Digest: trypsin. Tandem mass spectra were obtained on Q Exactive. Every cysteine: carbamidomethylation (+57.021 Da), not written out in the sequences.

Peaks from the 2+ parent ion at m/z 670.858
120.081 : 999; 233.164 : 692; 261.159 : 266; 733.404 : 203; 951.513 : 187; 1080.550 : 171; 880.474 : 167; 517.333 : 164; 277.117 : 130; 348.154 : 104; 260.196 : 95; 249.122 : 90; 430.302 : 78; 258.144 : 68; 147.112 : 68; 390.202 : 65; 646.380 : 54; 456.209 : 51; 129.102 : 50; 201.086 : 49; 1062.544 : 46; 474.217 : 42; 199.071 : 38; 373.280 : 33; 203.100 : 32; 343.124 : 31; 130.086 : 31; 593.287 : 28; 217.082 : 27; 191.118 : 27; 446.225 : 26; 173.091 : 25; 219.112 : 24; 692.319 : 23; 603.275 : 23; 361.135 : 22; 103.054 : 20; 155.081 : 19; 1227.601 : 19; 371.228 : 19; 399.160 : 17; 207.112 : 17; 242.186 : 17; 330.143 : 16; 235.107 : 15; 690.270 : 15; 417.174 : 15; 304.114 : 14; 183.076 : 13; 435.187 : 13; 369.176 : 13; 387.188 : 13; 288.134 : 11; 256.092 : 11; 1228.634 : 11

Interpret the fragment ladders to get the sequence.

Neutral mass 1339.701 Da (precursor m/z 670.858, 2+).

y ladder, starting at 19.018 for water plus a proton, read from the C-terminus:
y1 147.112: +128.094 = K
y2 260.196: +113.084 = L/I
y3 373.280: +113.084 = L/I
y4 430.302: +57.022 = G
y5 517.333: +87.031 = S
y6 646.380: +129.047 = E
y7 733.404: +87.024 = S
y8 880.474: +147.070 = F
y9 951.513: +71.039 = A
y10 1080.550: +129.037 = E
End of the y ladder to MH+: 260.16 = maybe F + L/I; order not shown

b series from the N-terminal end, starting value H+ (1.007):
b2 261.159: +260.152 = maybe F + L/I; order not shown
b3 390.202: +129.043 = E

So far the sequence reads [260.152]EAFSESGLLK, with masses in place of the unread parts. Mass does not tell L from I, so L stands for either.

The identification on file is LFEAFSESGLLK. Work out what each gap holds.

Gap 260.152 -> LF (260.152)
The whole peptide comes to 1339.702 Da, against 1339.701 measured.

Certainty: 0.99
Fragment assignments: {"imm F": 120.081, "y1-H2O": 129.102, "y1-NH3": 130.086, "y1": 147.112, "internal EA-CO": 173.091, "internal EA-H2O": 183.076, "internal AF-CO": 191.118, "internal SE-H2O": 199.071, "internal EA": 201.086, "internal FS-CO": 207.112, "internal SE": 217.082, "internal AF": 219.112, "a2": 233.164, "internal FS": 235.107, "y2-H2O": 242.186, "internal FE-CO": 249.122, "internal SGL": 258.144, "y2": 260.196, "b2": 261.159, "internal FE": 277.117, "internal SES": 304.114, "internal FEA-H2O": 330.143, "internal FEA": 348.154, "internal SESG": 361.135, "internal SGLL": 371.228, "y3": 373.280, "internal ESGL": 387.188, "b3": 390.202, "y4": 430.302, "internal EAFS": 435.187, "y5": 517.333, "y6": 646.380, "y7": 733.404, "y8": 880.474, "y9": 951.513, "y10-H2O": 1062.544, "y10": 1080.550}